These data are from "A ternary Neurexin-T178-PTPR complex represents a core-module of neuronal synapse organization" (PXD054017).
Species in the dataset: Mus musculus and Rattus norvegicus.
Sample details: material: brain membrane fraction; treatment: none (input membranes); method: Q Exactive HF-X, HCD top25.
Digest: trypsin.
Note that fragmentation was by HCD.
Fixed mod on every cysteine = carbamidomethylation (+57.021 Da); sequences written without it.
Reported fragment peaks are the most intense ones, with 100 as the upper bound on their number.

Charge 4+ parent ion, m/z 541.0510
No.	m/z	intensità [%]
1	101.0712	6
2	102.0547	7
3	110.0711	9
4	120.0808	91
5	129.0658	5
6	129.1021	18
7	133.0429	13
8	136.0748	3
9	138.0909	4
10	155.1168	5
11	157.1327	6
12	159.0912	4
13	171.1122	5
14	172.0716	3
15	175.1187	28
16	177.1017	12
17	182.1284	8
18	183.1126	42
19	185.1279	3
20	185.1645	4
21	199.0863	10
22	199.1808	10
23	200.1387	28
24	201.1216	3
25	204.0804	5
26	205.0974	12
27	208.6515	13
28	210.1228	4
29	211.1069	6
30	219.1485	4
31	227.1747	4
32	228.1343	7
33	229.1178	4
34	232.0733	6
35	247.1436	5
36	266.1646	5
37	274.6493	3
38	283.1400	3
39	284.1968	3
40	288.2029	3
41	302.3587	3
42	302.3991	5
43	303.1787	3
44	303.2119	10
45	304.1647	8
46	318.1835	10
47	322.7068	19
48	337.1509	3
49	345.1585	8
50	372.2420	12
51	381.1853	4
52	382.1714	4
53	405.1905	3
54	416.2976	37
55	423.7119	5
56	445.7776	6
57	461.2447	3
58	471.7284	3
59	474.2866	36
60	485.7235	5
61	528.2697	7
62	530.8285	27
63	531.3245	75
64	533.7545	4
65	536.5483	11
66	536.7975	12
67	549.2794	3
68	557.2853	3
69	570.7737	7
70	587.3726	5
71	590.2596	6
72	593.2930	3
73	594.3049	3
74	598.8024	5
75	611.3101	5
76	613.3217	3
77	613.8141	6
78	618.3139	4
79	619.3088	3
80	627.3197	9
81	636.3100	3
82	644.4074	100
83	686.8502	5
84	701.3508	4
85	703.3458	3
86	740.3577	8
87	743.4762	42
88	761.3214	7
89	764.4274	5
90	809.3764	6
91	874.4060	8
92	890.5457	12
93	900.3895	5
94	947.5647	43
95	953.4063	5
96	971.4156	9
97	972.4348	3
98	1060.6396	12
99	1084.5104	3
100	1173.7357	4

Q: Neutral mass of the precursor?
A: From (m/z − 1.00728) × 4 we get 2160.175 Da.

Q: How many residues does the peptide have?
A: Length: 19 residues.

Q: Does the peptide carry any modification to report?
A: No reportable modification.

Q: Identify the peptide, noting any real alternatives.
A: QVGNKTECALLGFVLDLKR (firm)

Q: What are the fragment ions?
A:
y(5): 644.4074
Imm-F: 120.0808
y(4): 531.3245
y(8): 947.5647
y(6): 743.4762
y(3): 416.2976
y(8)(2+): 474.2866
y(1): 175.1187
a(2): 200.1387
y(9)(2+): 530.8285
y(5)(2+): 322.7068
Imm-C(cam): 133.0429
y(3)(2+): 208.6515
y(9): 1060.6396
internal-GF-CO: 177.1017
internal-GF: 205.0974
y(6)(2+): 372.2420
precursor-NH3(4+): 536.7975
y(7): 890.5457
precursor-H2O(4+): 536.5483
internal-LL-CO: 199.1808
y(2): 303.2119
internal-LGF: 318.1835
b(12)-H2O(2+): 627.3197
b(9)-NH3: 971.4156
b(7)-NH3: 740.3577
internal-CAL: 345.1585
internal-GFV: 304.1647
Imm-E: 102.0547
b(2): 228.1343
internal-AL-CO: 157.1327
y(7)(2+): 445.7776
a(1): 101.0712
b(2)-NH3: 211.1069
internal-CA: 232.0733
b(9)-H2O(2+): 485.7235
y(10)(2+): 587.3726
b(6)-NH3: 611.3101
b(11)-H2O(2+): 598.8024
internal-FV: 247.1436
b(8)-NH3: 900.3895
internal-CA-CO: 204.0804
internal-LG: 171.1122
y(4)(2+): 266.1646
b(2)-H2O: 210.1228
internal-FV-CO: 219.1485
internal-LL: 227.1747
b(4)-H2O: 381.1853
b(4)-NH3: 382.1714
b(13)-NH3(2+): 701.3508
internal-LD: 229.1178
y(10): 1173.7357
internal-AL: 185.1279
b(10)-NH3: 1084.5104
internal-LLG: 284.1968
internal-GN: 172.0716
internal-LD-CO: 201.1216
b(9)-NH3 isotope: 972.4348

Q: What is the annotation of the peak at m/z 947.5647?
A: At m/z 947.5647: y(8), corresponding to the last 8 residues (GFVLDLKR), charge 1+.

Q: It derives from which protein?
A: Calcium-transporting ATPase (Atp2b3, Q0VF55, Mus musculus), residues 538 to 556.

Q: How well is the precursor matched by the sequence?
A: Taking 541.0504 as the calculated m/z, the error equals +1.1 ppm.